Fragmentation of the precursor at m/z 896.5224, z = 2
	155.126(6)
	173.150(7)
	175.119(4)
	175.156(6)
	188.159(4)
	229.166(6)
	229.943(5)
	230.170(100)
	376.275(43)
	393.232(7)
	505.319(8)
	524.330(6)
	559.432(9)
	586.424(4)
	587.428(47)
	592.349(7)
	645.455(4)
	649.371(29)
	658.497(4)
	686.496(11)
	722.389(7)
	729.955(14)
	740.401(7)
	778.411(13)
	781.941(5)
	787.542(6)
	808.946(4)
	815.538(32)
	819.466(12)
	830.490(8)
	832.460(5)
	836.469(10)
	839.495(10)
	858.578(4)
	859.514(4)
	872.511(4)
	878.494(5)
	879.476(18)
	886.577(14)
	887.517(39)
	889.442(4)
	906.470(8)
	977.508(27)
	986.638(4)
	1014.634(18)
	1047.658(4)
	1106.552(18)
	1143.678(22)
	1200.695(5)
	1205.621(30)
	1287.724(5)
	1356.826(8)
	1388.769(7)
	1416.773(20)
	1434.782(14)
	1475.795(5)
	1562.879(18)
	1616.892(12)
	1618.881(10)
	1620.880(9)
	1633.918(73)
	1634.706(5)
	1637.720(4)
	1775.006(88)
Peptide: (+229.16)-K(+229.16)VEAQEGSEK(+229.16)
How sure: confident
PTMs: a TMT 6/10/11-plex tag on the N-terminus, a TMT 6/10/11-plex tag on K1 and a TMT 6/10/11-plex tag on K10
Calculated monoisotopic mass: 1791.0347 Da
Share of listed intensity explained: 56%
Precursor neutral mass: 1791.030 Da
Order taken from the database: none
Fragment ions:
y1 376.275
y2 505.319
y3 592.349
y4 649.371
y5 778.411
y6 906.470
y7 977.508
y8 1106.552
y9 1205.621
b1 587.428
b2 686.496
b3 815.538
b4 886.577
b5 1014.634
b6 1143.678
b7 1200.695
b8 1287.724
b9 1416.773
y6-NH3 889.442
a1 559.432
a2 658.497
a3 787.542
a4 858.578
a5 986.638
a9 1388.769
parent-H2O²⁺ 887.517
cleaved tag 230.170

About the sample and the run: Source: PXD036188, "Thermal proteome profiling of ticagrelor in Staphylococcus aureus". Species sampled: Staphylococcus aureus. Sample conditions: tmt mix: ticagrelor doses and temperatures (2D thermal proteome profiling). Enzymatic digestion was performed using trypsin. The instrument used was Q Exactive.